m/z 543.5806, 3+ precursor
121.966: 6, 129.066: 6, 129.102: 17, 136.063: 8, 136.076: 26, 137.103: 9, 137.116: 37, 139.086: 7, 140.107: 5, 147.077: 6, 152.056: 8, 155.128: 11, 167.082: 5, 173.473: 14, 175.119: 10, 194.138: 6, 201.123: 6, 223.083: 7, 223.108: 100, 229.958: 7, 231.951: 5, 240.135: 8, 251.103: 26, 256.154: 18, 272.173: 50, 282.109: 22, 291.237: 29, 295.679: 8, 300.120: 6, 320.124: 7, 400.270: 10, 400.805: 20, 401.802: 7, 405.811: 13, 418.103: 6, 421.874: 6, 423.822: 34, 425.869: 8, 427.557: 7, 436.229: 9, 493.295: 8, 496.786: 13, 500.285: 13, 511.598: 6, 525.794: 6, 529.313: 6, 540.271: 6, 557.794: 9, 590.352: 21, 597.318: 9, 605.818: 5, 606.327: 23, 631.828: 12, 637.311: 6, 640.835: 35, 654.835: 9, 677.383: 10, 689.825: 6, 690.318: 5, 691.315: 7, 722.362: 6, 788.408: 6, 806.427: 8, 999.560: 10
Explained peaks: 155.128 = y1 +K[Label:13C(6)15N(2)]; 291.237 = y2 +K[Label:13C(6)15N(2)]; 493.295 = y4 +SD; 590.352 = y5 +P; 295.679 = y5++; 677.383 = y6 +S; 806.427 = y7 +E; 999.560 = y9 +GK[Label:13C(6)15N(2)]; 500.285 = y9++; 557.794 = y10++ +D; 606.327 = y11++ +P; 689.825 = y12++ +S[Phospho]; 251.103 = b2 +SY; 418.103 = b3 +S[Phospho]; 137.116 = y1-H2O; 788.408 = y7-H2O; 597.318 = y11-H2O++; 640.835 = y12-H3PO4++; 722.362 = y13-H3PO4++; 320.124 = b3-H3PO4; 223.108 = a2; 194.138 = internal-GK[Label:13C(6)15N(2)]; 282.109 = internal-PSD-H2O; 300.120 = internal-PSD; 436.229 = internal-PSDK[Label:13C(6)15N(2)]; 136.076 = immonium Y; 690.318 = y12++ isotope
Candidate sequences:
  SYS[Phospho]PDGK[Label:13C(6)15N(2)]ESPSDK[Label:13C(6)15N(2)]K[Label:13C(6)15N(2)] | 99%
Elemental formula: C46[13C]18H102N11[15N]6O29P
Calculated monoisotopic mass: 1627.7193 Da
Mass error: +0.4 ppm
Intensity explained: 55%
Taxon: Homo sapiens
Neutral mass: 1627.720 Da
Order taken from the database: S1-Y2, G6-K7, S11-D12

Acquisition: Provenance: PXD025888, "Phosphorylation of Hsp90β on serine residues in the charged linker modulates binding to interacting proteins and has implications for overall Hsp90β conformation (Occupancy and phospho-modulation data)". The origin of the sample is Homo sapiens. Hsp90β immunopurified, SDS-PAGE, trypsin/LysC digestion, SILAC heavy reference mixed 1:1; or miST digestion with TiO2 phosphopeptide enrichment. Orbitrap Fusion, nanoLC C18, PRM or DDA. What were the spectra measured on? Orbitrap Fusion.